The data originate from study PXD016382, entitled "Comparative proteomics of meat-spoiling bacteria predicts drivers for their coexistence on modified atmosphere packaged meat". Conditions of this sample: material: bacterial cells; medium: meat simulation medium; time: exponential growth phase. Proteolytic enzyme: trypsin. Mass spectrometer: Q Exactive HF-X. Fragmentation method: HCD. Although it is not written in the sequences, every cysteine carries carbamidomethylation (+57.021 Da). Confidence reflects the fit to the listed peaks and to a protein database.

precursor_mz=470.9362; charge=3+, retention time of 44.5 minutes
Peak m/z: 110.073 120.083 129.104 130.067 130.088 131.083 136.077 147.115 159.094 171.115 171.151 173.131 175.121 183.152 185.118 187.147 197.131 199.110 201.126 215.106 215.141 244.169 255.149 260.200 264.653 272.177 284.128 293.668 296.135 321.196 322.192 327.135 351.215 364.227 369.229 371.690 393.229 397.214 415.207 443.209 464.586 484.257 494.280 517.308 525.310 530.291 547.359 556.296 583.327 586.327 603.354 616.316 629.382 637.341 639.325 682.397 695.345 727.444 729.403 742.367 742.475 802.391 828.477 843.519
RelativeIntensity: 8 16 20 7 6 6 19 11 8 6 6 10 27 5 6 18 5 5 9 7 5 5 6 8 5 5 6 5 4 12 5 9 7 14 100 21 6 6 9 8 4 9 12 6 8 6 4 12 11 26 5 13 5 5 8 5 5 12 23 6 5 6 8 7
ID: GFKPDALVVDPPR, 0.99
Explained intensity: 36% | Measured neutral mass: 1409.787 Da
Peak labels:
175.121 y1
272.177 y2
369.229 y3
185.118 y3++
484.257 y4
583.327 y5
682.397 y6
616.316 b6
729.403 b7
828.477 b8
255.149 y2-NH3
284.128 internal PDA
397.214 internal PDAL
120.083 Imm-F